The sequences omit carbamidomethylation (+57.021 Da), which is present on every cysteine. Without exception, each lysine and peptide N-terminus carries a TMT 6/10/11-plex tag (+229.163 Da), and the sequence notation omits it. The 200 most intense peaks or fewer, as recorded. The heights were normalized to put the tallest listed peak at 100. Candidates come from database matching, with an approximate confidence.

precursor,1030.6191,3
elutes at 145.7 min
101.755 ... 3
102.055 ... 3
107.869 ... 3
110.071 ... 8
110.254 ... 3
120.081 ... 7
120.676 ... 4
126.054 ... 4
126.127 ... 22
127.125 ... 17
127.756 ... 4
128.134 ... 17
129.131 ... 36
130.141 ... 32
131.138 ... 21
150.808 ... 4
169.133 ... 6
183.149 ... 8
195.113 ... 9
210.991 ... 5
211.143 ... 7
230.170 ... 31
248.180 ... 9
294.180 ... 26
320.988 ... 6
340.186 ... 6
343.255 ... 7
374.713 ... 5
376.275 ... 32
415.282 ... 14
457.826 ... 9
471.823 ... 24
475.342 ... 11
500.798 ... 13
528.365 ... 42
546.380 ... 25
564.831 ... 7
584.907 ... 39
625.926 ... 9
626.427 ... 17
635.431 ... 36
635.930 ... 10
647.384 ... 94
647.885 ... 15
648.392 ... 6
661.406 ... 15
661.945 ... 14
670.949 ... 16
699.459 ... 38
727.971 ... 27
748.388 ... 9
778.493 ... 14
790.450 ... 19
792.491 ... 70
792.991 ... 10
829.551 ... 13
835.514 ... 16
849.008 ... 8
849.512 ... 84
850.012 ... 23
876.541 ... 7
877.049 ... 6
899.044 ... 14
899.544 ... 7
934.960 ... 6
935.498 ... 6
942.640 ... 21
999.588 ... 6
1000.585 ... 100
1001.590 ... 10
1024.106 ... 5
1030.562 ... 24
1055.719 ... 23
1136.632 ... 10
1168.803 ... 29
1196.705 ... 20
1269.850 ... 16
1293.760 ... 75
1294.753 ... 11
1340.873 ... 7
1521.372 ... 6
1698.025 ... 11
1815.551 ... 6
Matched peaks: immonium E at 102.055 | reporter at 126.127 | reporter at 127.125 | reporter at 128.134 | reporter at 129.131 | reporter at 130.141 | reporter at 131.138 | internal PI-CO at 183.149 | internal PP at 195.113 | internal PI at 211.143 | whole tag at 230.170 | internal VPP at 294.180 | internal PIE at 340.186 | b1 at 343.255 | y1 at 376.275 | b3^2 at 415.282 | b4^2 at 471.823 | y2 at 475.342 | y7^2 at 500.798 | b5^2 at 528.365 | y3 at 546.380 | b6^2 at 584.907 | b7-H2O^2 at 626.427 | b7^2 at 635.431 | b7^2 M+1 at 635.930 | y10^2 at 647.384 | y10^2 M+1 at 647.885 | y10^2 M+2 at 648.392 | y4 at 661.406 | b8-H2O^2 at 661.945 | b8^2 at 670.949 | b9^2 at 699.459 | b10^2 at 727.971 | y5 at 790.450 | b11^2 at 792.491 | b11^2 M+1 at 792.991 | b3 at 829.551 | b12^2 at 849.512 | b12^2 M+1 at 850.012 | b13^2 at 899.044 | b13^2 M+1 at 899.544 | b4 at 942.640 | y7 at 1000.585 | y7 M+1 at 1001.590 | b5 at 1055.719 | b6 at 1168.803 | y9 at 1196.705 | b7 at 1269.850 | y10 at 1293.760 | y10 M+1 at 1294.753 | b12 at 1698.025
Candidates, best first:
1) LKEIIITAGGENVPPVPIEDAVK (very high, 99%)
Mods: only the fixed ones | Precursor error: -0.0 ppm | Backbone bonds with an ion: 19 of 22 | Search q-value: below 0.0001 | Protein: Long-chain-fatty-acid--CoA ligase ACSBG1 (ACSBG1, A0ABI7Z3X1) | Location: 634-656 | Organism: Felis catus

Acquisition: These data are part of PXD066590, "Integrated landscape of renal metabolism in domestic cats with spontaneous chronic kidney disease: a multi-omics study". Taxonomy: Felis catus. The sample: material: kidney cortex. The proteins were cleaved with trypsin. Acquired on Orbitrap Fusion Lumos.